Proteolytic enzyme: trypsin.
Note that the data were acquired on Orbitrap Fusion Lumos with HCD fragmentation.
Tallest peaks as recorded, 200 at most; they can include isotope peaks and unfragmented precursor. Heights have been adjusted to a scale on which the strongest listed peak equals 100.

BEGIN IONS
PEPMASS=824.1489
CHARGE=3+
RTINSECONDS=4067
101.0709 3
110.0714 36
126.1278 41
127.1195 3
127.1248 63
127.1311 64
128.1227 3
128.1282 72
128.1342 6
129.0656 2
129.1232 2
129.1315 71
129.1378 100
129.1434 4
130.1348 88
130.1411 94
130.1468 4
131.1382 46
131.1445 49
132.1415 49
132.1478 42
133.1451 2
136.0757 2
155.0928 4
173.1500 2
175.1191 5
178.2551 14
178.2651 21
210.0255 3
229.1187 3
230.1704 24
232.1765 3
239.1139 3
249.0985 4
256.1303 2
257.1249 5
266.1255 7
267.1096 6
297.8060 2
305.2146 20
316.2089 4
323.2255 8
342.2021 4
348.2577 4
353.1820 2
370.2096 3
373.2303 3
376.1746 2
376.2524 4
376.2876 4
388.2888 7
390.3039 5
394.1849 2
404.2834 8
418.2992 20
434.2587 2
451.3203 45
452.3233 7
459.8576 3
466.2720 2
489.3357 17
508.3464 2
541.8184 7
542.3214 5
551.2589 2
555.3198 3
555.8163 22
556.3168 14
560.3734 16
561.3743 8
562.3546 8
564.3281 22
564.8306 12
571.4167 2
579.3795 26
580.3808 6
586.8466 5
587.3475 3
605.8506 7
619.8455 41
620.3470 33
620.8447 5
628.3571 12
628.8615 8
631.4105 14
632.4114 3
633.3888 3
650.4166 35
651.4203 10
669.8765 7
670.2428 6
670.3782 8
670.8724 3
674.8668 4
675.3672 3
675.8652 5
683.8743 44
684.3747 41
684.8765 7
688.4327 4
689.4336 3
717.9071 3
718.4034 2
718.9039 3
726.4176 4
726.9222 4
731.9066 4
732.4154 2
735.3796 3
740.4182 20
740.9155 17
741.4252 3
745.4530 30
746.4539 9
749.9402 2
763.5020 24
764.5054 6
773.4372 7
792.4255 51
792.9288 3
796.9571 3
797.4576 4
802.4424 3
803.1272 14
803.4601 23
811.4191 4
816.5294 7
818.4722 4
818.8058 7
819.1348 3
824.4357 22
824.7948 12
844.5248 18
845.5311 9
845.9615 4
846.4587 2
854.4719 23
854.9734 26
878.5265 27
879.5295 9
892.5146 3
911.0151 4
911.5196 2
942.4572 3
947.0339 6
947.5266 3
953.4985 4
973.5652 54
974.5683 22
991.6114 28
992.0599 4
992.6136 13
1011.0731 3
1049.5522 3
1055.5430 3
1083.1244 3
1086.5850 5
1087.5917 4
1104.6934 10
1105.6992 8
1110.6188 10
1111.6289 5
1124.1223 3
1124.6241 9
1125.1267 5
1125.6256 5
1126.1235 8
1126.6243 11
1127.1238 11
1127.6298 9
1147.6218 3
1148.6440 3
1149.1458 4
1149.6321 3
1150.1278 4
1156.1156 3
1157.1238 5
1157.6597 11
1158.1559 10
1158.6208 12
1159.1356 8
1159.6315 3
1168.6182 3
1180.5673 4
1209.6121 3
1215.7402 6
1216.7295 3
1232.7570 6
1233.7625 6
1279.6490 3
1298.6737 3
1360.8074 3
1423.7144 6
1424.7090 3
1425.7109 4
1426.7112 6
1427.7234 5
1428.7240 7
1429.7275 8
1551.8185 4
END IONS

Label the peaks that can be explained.
451.3203 y1
579.3795 y2
650.4166 y3
763.5020 y4
878.5265 y5
991.6114 y6
1104.6934 y7
1232.7570 y8
1360.8074 y9
418.2992 b1
489.3357 b2
560.3734 b3
631.4105 b4
688.4327 b5
745.4530 b6
844.5248 b7
973.5652 b8
1110.6188 b9
555.8163 b9 2+
619.8455 b10 2+
683.8743 b11 2+
740.4182 b12 2+
796.9571 b13 2+
854.4719 b14 2+
911.0151 b15 2+
562.3546 y2-NH3
633.3888 y3-NH3
947.0339 y15-H2O 2+
674.8668 b11-H2O 2+
731.9066 b12-NH3 2+
845.9615 b14-NH3 2+
390.3039 a1
816.5294 a7
818.4722 prec-NH3 3+
129.0656 int(AG)
229.1187 int(VE)
239.1139 int(EH-CO)
249.0985 int(EH-H2O)
257.1249 int(QQ)
266.1255 int(HQ)
267.1096 int(EH)
342.2021 int(LLD)
370.2096 int(QQL)
394.1849 int(HQQ)
101.0709 immonium Q
110.0714 immonium H
305.2146 tag ion
126.1278 tag reporter
127.1195 tag reporter
127.1248 tag reporter
127.1311 tag reporter
128.1227 tag reporter
128.1282 tag reporter
128.1342 tag reporter
129.1315 tag reporter
129.1378 tag reporter
129.1434 tag reporter
130.1348 tag reporter
130.1411 tag reporter
130.1468 tag reporter
131.1382 tag reporter
131.1445 tag reporter
132.1415 tag reporter
132.1478 tag reporter
133.1451 tag reporter
452.3233 y1 isotope
556.3168 b9 2+ isotope
561.3743 b3 isotope
580.3808 y2 isotope
620.3470 b10 2+ isotope
620.8447 b10 2+ 2nd isotope
632.4114 b4 isotope
651.4203 y3 isotope
675.3672 b11-H2O 2+ isotope
684.3747 b11 2+ isotope
684.8765 b11 2+ 2nd isotope
689.4336 b5 isotope
740.9155 b12 2+ isotope
746.4539 b6 isotope
764.5054 y4 isotope
797.4576 b13 2+ isotope
818.8058 prec-NH3 3+ isotope
819.1348 prec-NH3 3+ 2nd isotope
845.5311 b7 isotope
846.4587 b14-NH3 2+ isotope
854.9734 b14 2+ isotope
879.5295 y5 isotope
911.5196 b15 2+ isotope
974.5683 b8 isotope
992.6136 y6 isotope
1105.6992 y7 isotope
1111.6289 b9 isotope
1233.7625 y8 isotope

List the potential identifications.
[TMTpro]-LAAAGGVEHQQLLDLAQK[TMTpro] [almost certain]